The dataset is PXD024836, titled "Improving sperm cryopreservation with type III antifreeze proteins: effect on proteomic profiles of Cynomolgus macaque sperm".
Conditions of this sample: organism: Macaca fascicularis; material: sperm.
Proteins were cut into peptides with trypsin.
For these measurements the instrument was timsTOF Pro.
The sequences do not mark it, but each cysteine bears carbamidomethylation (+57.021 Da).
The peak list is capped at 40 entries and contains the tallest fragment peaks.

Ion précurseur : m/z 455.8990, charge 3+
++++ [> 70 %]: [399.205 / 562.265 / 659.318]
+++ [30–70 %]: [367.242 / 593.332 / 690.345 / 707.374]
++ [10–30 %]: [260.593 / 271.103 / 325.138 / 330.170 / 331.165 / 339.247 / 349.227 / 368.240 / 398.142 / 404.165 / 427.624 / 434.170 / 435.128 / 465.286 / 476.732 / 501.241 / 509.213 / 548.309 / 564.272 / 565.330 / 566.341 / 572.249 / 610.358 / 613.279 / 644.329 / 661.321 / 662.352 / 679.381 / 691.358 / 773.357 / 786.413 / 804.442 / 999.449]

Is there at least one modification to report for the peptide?
No modifications to list.

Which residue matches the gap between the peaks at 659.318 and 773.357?
Spacing 114.039 -> asparagine (N), residue mass 114.043.

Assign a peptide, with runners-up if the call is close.
RPLPENPYHSR
Est. probability: 99%
Runners-up: nothing close

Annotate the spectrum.
a3 at 339.25, b3-H2O at 349.23, b3 at 367.24, y3 at 399.21, y4 at 562.27, b5 at 593.33, y5 at 659.32, a6 at 679.38, b6-NH3 at 690.35, b6 at 707.37, y6 at 773.36, b7-H2O at 786.41, y8 at 999.45

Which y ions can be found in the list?
y3, y4, y5, y6 and y8.

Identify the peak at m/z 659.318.
Ion y5 is the peak at m/z 659.318: the last 5 residues (PYHSR), charge 1+.

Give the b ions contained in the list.
b3, b5 and b6.

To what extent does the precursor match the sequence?
We calculate m/z 455.9056, so the error is -14.4 ppm.